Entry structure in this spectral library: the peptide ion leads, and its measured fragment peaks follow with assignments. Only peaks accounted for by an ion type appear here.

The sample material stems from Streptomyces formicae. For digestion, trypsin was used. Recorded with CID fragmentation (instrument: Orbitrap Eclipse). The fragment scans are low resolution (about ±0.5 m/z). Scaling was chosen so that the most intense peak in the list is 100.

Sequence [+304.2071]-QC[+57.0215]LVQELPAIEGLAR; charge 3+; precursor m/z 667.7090
x=403.20 | ab=14 | ann=b4++
x=413.73 | ab=15 | ann=y8++
x=416.21 | ab=11 | ann=y4
x=467.26 | ab=10 | ann=b5++
x=470.29 | ab=5 | ann=y9++
x=531.82 | ab=100 | ann=b6++
x=545.27 | ab=7 | ann=y5
x=588.35 | ab=48 | ann=b7++
x=593.28 | ab=4 | ann=b2
x=598.83 | ab=7 | ann=y11++
x=658.36 | ab=5 | ann=y6
x=706.43 | ab=12 | ann=b3
x=707.35 | ab=4 | ann=b3 isotope
x=728.90 | ab=6 | ann=b10++
x=729.47 | ab=6 | ann=y7
x=793.37 | ab=4 | ann=b11++
x=805.47 | ab=19 | ann=b4
x=806.48 | ab=4 | ann=b4 isotope
x=826.47 | ab=96 | ann=y8
x=827.46 | ab=30 | ann=y8 isotope
x=878.45 | ab=4 | ann=b13++
x=913.98 | ab=3 | ann=b14++
x=933.44 | ab=3 | ann=b5
x=939.53 | ab=7 | ann=y9
x=940.64 | ab=3 | ann=y9 isotope
x=1062.53 | ab=9 | ann=b6
x=1068.62 | ab=5 | ann=y10
x=1175.60 | ab=14 | ann=b7
x=1176.63 | ab=7 | ann=b7 isotope
x=1196.66 | ab=5 | ann=y11
x=1197.63 | ab=3 | ann=y11 isotope
Match confidence: 0.99